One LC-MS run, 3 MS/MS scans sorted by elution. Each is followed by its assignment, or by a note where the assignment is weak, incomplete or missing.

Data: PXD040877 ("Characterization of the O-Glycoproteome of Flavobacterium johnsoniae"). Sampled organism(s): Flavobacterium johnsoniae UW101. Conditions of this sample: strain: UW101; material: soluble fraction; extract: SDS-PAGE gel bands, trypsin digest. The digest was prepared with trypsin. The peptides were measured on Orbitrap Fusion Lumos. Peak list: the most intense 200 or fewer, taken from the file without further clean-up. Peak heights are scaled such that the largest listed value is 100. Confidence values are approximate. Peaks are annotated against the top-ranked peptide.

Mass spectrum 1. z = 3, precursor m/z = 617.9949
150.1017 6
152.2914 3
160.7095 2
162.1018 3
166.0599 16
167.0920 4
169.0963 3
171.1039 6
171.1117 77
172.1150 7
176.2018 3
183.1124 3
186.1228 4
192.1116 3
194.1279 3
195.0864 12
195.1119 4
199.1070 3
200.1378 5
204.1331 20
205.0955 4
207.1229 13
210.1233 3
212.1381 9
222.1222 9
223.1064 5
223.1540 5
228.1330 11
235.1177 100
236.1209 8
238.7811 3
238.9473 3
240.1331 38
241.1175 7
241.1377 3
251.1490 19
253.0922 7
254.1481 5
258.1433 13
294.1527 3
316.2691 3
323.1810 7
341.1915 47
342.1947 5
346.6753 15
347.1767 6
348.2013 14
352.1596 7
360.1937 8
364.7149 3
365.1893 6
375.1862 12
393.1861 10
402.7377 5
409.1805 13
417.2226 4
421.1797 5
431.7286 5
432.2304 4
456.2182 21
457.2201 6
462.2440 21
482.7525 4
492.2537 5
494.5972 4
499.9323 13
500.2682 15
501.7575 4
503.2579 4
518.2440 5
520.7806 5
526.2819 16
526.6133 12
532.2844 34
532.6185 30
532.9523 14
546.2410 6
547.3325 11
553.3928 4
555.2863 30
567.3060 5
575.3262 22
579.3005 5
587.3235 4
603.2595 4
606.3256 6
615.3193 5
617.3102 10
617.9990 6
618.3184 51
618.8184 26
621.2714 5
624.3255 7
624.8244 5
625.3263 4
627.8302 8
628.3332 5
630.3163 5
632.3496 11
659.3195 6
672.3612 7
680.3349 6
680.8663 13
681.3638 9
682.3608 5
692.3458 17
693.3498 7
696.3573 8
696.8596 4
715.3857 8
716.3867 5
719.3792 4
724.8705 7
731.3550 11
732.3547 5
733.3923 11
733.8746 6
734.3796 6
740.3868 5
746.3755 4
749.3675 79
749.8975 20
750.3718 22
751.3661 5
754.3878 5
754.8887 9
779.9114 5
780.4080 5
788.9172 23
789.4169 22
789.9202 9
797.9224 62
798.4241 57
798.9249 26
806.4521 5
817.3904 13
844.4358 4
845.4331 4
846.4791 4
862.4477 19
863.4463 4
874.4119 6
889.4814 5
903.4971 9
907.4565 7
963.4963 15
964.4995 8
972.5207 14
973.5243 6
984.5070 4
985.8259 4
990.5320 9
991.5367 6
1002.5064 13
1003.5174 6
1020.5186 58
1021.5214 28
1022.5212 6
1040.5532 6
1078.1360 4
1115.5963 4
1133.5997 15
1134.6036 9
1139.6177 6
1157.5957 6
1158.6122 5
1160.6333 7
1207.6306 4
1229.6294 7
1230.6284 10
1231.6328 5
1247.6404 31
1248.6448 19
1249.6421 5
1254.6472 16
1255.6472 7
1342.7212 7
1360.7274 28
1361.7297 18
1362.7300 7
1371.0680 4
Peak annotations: y(2) (204.1331), y(3) (341.1915), y(4) (456.2182), y(5) (555.2863), y(6) (692.3458), y(6)^2 (346.6753), y(7) (749.3675), y(7)^2 (375.1862), y(8) (862.4477), y(8)^2 (431.7286), y(9) (963.4963), y(10) (1020.5186), y(11) (1133.5997), y(11)^2 (567.3060), y(12) (1247.6404), y(12)^2 (624.3255), y(13) (1360.7274), y(13)^2 (680.8663), y(14)^3 (499.9323), y(15)^2 (797.9224), y(15)^3 (532.2844), b(2) (258.1433), b(4) (492.2537), b(6) (719.3792), b(6)^2 (360.1937), b(8) (889.4814), b(9) (990.5320), b(11) (1160.6333), y(2)-H2O (186.1228), y(3)-H2O (323.1810), y(7)-H2O (731.3550), y(8)-H2O (844.4358), y(10)-H2O (1002.5064), y(10)-H2O^2 (501.7575), y(11)-H2O (1115.5963), y(12)-H2O (1229.6294), y(12)-H2O^2 (615.3193), y(13)-H2O (1342.7212), y(14)-H2O^2 (740.3868), y(15)-H2O^2 (788.9172), b(2)-H2O (240.1331), b(2)-NH3 (241.1175), b(3)-H2O^2 (169.0963), b(5)-H2O (587.3235), b(9)-H2O (972.5207), prec^3 (617.9990), GH-CO internal (167.0920), IG internal (171.1117), GH internal (195.0864), LN-CO internal (200.1378), PH-CO internal (207.1229), HL-CO internal (223.1540), LN internal (228.1330), PH internal (235.1177), HL internal (251.1490), DH internal (253.0922), GHV internal (294.1527), PHL internal (348.2013), HVD internal (352.1596), HLN internal (365.1893), GHVD internal (409.1805), PHLN internal (462.2440), PHLNI internal (575.3262), PHLNIG internal (632.3496), IG internal 13C (172.1150), PH internal 13C (236.1209), b(2)-H2O 13C (241.1377), y(3) 13C (342.1947), y(6)^2 13C (347.1767), y(8)^2 13C (432.2304), y(4) 13C (457.2201), y(14)^3 13C (500.2682), y(15)^3 13C (532.6185), y(15)^3 13C2 (532.9523), y(12)^2 13C (624.8244), y(12)^2 13C2 (625.3263), y(13)^2 13C (681.3638), y(6) 13C (693.3498), y(7)-H2O 13C (732.3547), y(7) 13C (750.3718), y(15)-H2O^2 13C (789.4169), y(15)-H2O^2 13C2 (789.9202), y(15)^2 13C (798.4241), y(15)^2 13C2 (798.9249), y(8)-H2O 13C (845.4331), y(8) 13C (863.4463), y(9) 13C (964.4995), b(9)-H2O 13C (973.5243), b(9) 13C (991.5367), y(10)-H2O 13C (1003.5174), y(10) 13C (1021.5214), y(10) 13C2 (1022.5212), y(11) 13C (1134.6036), y(12)-H2O 13C (1230.6284), y(12)-H2O 13C2 (1231.6328), y(12) 13C (1248.6448), y(12) 13C2 (1249.6421), y(13) 13C (1361.7297), y(13) 13C2 (1362.7300)
Shortlist:
1) [Acetyl]-SKPHLNIGTIGHVDHGK, leaning, 75%
2) SK[Acetyl]PHLNIGTIGHVDHGK, doubtful, 15%
Protein's organism: Flavobacterium johnsoniae

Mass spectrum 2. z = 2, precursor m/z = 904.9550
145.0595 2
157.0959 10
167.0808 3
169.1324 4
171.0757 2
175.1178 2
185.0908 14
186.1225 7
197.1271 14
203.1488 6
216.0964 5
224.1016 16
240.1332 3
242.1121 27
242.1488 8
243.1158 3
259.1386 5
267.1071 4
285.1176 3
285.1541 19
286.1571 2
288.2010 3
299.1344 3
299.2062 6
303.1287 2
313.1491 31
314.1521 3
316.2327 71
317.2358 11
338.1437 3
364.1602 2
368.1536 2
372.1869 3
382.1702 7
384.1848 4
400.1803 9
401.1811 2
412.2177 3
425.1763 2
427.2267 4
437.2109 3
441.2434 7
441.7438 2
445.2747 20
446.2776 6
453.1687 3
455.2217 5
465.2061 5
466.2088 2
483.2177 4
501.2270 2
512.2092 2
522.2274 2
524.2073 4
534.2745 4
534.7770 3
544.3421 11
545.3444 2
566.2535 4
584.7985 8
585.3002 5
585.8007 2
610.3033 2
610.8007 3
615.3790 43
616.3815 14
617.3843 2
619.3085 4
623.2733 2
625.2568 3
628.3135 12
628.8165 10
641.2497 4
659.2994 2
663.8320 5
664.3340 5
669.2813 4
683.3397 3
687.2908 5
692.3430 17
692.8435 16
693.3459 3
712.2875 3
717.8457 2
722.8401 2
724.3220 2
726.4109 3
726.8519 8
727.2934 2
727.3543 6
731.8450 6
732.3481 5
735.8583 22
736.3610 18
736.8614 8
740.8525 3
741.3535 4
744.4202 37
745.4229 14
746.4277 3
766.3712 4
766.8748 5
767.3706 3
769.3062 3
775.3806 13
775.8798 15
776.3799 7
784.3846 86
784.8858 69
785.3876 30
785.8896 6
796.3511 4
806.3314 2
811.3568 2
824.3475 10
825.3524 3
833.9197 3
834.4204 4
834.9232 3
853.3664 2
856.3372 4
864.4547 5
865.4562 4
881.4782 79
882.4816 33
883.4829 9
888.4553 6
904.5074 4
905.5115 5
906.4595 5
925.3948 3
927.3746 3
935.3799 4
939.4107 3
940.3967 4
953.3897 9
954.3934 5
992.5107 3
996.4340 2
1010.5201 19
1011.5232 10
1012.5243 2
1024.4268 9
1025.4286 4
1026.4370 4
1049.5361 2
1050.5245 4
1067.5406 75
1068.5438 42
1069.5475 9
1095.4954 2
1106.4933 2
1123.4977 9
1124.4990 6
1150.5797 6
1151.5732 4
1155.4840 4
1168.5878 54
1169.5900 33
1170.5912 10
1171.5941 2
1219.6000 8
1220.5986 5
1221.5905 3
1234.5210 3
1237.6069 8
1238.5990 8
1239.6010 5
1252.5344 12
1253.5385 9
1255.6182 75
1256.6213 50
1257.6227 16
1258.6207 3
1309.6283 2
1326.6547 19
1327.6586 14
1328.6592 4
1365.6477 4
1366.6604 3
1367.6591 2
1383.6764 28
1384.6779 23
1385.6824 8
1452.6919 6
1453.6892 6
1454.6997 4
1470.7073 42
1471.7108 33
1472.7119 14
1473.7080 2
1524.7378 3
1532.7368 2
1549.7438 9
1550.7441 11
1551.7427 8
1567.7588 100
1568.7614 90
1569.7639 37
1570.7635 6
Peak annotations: y(1) (203.1488), y(2) (316.2327), y(3) (445.2747), y(4) (544.3421), y(5) (615.3790), y(6) (744.4202), y(7) (881.4782), y(8) (1010.5201), y(9) (1067.5406), y(9)^2 (534.2745), y(10) (1168.5878), y(10)^2 (584.7985), y(11) (1255.6182), y(11)^2 (628.3135), y(12) (1326.6547), y(12)^2 (663.8320), y(13) (1383.6764), y(13)^2 (692.3430), y(14) (1470.7073), y(14)^2 (735.8583), y(15) (1567.7588), y(15)^2 (784.3846), y(16)^2 (833.9197), b(3) (242.1488), y(1)-NH3 (186.1225), y(2)-NH3 (299.2062), y(6)-H2O (726.4109), y(7)-NH3 (864.4547), y(8)-H2O (992.5107), y(9)-H2O (1049.5361), y(9)-NH3 (1050.5245), y(10)-H2O (1150.5797), y(11)-H2O (1237.6069), y(11)-NH3 (1238.5990), y(11)-H2O^2 (619.3085), y(12)-NH3 (1309.6283), y(13)-H2O^2 (683.3397), y(14)-H2O (1452.6919), y(14)-NH3 (1453.6892), y(14)-H2O^2 (726.8519), y(15)-H2O (1549.7438), y(15)-NH3 (1550.7441), y(15)-H2O^2 (775.3806), SG internal (145.0595), PS-CO internal (157.0959), PS-H2O internal (167.0808), VP-CO internal (169.1324), PS internal (185.0908), VP internal (197.1271), SGA internal (216.0964), PSG-H2O internal (224.1016), PSG internal (242.1121), EH internal (267.1071), SGAS internal (303.1287), PSGA internal (313.1491), HEA internal (338.1437), PSGAS internal (400.1803), TGEH internal (425.1763), HEAV internal (437.2109), GEHE internal (453.1687), PSGAST internal (501.2270), PSG internal 13C (243.1158), PSGA internal 13C (314.1521), y(2) 13C (317.2358), PSGAS internal 13C (401.1811), y(3) 13C (446.2776), y(9)^2 13C (534.7770), y(4) 13C (545.3444), y(10)^2 13C (585.3002), y(10)^2 13C2 (585.8007), y(5) 13C (616.3815), y(5) 13C2 (617.3843), y(11)^2 13C (628.8165), y(12)^2 13C (664.3340), y(13)^2 13C (692.8435), y(13)^2 13C2 (693.3459), y(14)-H2O^2 13C (727.3543), y(14)^2 13C (736.3610), y(14)^2 13C2 (736.8614), y(6) 13C (745.4229), y(6) 13C2 (746.4277), y(15)-H2O^2 13C (775.8798), y(15)-H2O^2 13C2 (776.3799), y(15)^2 13C (784.8858), y(15)^2 13C2 (785.3876), y(15)^2 13C3 (785.8896), y(16)^2 13C (834.4204), y(16)^2 13C2 (834.9232), y(7)-NH3 13C (865.4562), y(7) 13C (882.4816), y(7) 13C2 (883.4829), y(8) 13C (1011.5232), y(8) 13C2 (1012.5243), y(9) 13C (1068.5438), y(9) 13C2 (1069.5475), y(10)-H2O 13C (1151.5732), y(10) 13C (1169.5900), y(10) 13C2 (1170.5912), y(10) 13C3 (1171.5941), y(11)-NH3 13C (1239.6010), y(11) 13C (1256.6213), y(11) 13C2 (1257.6227), y(11) 13C3 (1258.6207), y(12) 13C (1327.6586), y(12) 13C2 (1328.6592), y(13) 13C (1384.6779), y(13) 13C2 (1385.6824), y(14)-NH3 13C (1454.6997), y(14) 13C (1471.7108), y(14) 13C2 (1472.7119), y(14) 13C3 (1473.7080), y(15)-NH3 13C (1551.7427), y(15) 13C (1568.7614), y(15) 13C2 (1569.7639), y(15) 13C3 (1570.7635)
Shortlist:
1) AAVPSGASTGEHEAVELR[Dimethyl], fairly confident, 90%
Precursor mass error: -6.1 ppm | Protein's organism: Flavobacterium johnsoniae

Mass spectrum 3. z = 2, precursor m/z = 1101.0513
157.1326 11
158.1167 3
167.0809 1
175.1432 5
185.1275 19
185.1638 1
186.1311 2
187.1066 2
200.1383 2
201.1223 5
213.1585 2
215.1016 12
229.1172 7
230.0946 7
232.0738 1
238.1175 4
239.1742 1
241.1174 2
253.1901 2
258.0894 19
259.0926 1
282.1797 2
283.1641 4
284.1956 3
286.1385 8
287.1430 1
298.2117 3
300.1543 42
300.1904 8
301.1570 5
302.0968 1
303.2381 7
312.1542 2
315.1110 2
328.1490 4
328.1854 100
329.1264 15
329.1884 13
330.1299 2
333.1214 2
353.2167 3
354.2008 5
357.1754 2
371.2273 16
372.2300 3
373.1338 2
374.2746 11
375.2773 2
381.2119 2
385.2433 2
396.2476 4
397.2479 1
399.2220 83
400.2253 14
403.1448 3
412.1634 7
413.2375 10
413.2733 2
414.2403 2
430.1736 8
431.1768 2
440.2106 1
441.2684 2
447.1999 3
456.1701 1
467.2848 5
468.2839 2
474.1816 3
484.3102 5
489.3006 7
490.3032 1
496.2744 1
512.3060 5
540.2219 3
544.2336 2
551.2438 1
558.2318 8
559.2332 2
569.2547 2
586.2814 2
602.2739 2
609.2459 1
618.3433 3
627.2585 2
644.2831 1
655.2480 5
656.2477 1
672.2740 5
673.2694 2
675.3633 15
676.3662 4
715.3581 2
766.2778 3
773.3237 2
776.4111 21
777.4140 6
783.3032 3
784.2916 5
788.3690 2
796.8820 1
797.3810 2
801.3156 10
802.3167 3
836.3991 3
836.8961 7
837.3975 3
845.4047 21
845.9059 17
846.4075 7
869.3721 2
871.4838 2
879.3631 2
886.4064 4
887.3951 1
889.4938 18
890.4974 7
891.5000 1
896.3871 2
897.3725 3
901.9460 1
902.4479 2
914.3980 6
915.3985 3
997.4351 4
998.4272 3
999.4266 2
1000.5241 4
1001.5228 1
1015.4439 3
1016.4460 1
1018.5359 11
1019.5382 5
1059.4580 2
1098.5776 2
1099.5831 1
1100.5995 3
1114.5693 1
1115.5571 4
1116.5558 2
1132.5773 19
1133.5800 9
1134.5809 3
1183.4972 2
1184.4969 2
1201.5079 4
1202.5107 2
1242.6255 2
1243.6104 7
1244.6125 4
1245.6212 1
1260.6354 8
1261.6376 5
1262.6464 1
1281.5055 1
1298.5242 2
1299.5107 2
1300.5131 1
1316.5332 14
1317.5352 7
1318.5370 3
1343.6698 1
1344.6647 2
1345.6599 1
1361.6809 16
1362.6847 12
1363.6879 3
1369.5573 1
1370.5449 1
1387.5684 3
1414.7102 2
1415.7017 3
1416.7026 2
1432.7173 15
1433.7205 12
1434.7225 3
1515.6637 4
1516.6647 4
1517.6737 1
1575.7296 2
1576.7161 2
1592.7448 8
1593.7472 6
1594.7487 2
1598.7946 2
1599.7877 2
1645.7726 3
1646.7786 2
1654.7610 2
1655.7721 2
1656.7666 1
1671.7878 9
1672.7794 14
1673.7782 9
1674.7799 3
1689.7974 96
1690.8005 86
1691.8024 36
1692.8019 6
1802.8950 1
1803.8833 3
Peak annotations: y(1) (175.1432), y(2) (303.2381), y(3) (374.2746), y(4) (489.3006), y(5) (618.3433), y(6) (675.3633), y(7) (776.4111), y(8) (889.4938), y(9) (1018.5359), y(10) (1132.5773), y(11) (1260.6354), y(12) (1361.6809), y(13) (1432.7173), y(14) (1592.7448), y(14)^2 (796.8820), y(15) (1689.7974), y(15)^2 (845.4047), y(16) (1802.8950), y(16)^2 (901.9460), b(2) (215.1016), b(3) (328.1854), b(4) (399.2220), b(5) (512.3060), y(1)-H2O (157.1326), y(1)-NH3 (158.1167), y(8)-H2O (871.4838), y(9)-H2O (1000.5241), y(10)-H2O (1114.5693), y(10)-NH3 (1115.5571), y(11)-H2O (1242.6255), y(11)-NH3 (1243.6104), y(12)-H2O (1343.6698), y(12)-NH3 (1344.6647), y(13)-H2O (1414.7102), y(13)-NH3 (1415.7017), y(14)-NH3 (1575.7296), y(14)-NH3^2 (788.3690), y(15)-H2O (1671.7878), y(15)-NH3 (1672.7794), y(15)-H2O^2 (836.3991), y(15)-NH3^2 (836.8961), b(4)-H2O (381.2119), a(2) (187.1066), a(3) (300.1904), a(4) (371.2273), a(5) (484.3102), IA internal (185.1275), AK internal (200.1383), DI-CO internal (201.1223), DI internal (229.1172), PC[Carbamidomethyl]-CO internal (230.0946), C[Carbamidomethyl]A internal (232.0738), PC[Carbamidomethyl] internal (258.0894), AIP internal (282.1797), IAI internal (298.2117), DIA internal (300.1543), GED internal (302.0968), C[Carbamidomethyl]AT-H2O internal (315.1110), PC[Carbamidomethyl]A internal (329.1264), C[Carbamidomethyl]AT internal (333.1214), NEL internal (357.1754), GEDA internal (373.1338), TGED internal (403.1448), DIAI internal (413.2375), PC[Carbamidomethyl]AT internal (430.1736), PC[Carbamidomethyl]ATQ internal (558.2318), PC[Carbamidomethyl]ATQN internal (672.2740), IA internal 13C (186.1311), PC[Carbamidomethyl] internal 13C (259.0926), DIA internal 13C (301.1570), b(3) 13C (329.1884), PC[Carbamidomethyl]A internal 13C (330.1299), a(4) 13C (372.2300), y(3) 13C (375.2773), b(4) 13C (400.2253), DIAI internal 13C (414.2403), PC[Carbamidomethyl]AT internal 13C (431.1768), y(4) 13C (490.3032), PC[Carbamidomethyl]ATQ internal 13C (559.2332), y(6) 13C (676.3662), y(7) 13C (777.4140), y(14)^2 13C (797.3810), y(15)-NH3^2 13C (837.3975), y(15)^2 13C (845.9059), y(15)^2 13C2 (846.4075), y(8) 13C (890.4974), y(8) 13C2 (891.5000), y(16)^2 13C (902.4479), y(9)-H2O 13C (1001.5228), y(9) 13C (1019.5382), y(10)-NH3 13C (1116.5558), y(10) 13C (1133.5800), y(10) 13C2 (1134.5809), y(11)-NH3 13C (1244.6125), y(11)-NH3 13C2 (1245.6212), y(11) 13C (1261.6376), y(11) 13C2 (1262.6464), y(12)-NH3 13C (1345.6599), y(12) 13C (1362.6847), y(12) 13C2 (1363.6879), y(13)-NH3 13C (1416.7026), y(13) 13C (1433.7205), y(13) 13C2 (1434.7225), y(14) 13C (1593.7472), y(14) 13C2 (1594.7487), y(15)-NH3 13C (1673.7782), y(15)-NH3 13C2 (1674.7799), y(15) 13C (1690.8005), y(15) 13C2 (1691.8024), y(15) 13C3 (1692.8019), y(16) 13C (1803.8833)
Shortlist:
1) VDIAIPC[Carbamidomethyl]ATQNELTGEDAKK[Dimethyl], fairly confident, 90%
Precursor mass error: -7.5 ppm | Protein's organism: Flavobacterium johnsoniae